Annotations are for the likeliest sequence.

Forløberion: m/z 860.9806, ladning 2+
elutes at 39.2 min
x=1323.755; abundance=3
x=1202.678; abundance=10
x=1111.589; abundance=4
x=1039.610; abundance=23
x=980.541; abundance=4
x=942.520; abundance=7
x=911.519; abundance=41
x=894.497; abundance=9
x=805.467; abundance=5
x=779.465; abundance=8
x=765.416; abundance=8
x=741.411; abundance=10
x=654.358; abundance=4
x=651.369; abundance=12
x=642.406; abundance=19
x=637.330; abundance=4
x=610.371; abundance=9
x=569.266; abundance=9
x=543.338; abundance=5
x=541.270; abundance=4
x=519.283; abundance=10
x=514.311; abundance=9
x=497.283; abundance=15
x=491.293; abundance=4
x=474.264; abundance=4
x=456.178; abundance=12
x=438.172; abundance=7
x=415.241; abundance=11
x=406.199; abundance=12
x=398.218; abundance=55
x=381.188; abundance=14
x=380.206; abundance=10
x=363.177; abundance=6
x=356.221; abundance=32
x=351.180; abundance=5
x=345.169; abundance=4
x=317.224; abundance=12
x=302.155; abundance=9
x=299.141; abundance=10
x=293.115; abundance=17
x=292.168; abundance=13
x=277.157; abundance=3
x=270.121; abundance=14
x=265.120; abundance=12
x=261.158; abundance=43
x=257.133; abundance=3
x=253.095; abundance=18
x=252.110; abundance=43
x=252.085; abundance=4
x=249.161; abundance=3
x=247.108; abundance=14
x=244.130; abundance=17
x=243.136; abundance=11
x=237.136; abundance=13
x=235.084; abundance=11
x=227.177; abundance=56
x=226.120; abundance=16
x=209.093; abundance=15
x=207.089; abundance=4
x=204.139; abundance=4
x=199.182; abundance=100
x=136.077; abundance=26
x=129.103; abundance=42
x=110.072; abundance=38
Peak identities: {"261.158": "y2", "398.218": "y3", "497.283": "y4", "610.371": "y5", "741.411": "y6", "911.519": "y8", "1039.610": "y9", "244.130": "b2", "1111.589": "b9", "1323.755": "b11", "129.103": "y1-H2O", "380.206": "y3-H2O", "381.188": "y3-NH3", "894.497": "y8-NH3", "226.120": "b2-H2O", "302.155": "internal-GLM", "351.180": "internal-VHN", "415.241": "internal-GLML", "110.072": "imm H", "136.077": "imm Y"}
ID: (+43.01)-TVKYFKGLMLVHNK, highly likely, 90%
PTMs: carbamylation on the N-terminus
Formula: C80H129N21O19S
Precursor error: -1.6 ppm
Matched intensity: 41%
Taxon: Homo sapiens
Observed mass: 1719.947 Da
Order not fixed by the main ion series: T1-V2, K3-F5, G7-L8, N13-K14

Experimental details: Source species: Homo sapiens. Protease used: trypsin. Fragmentation | HCD.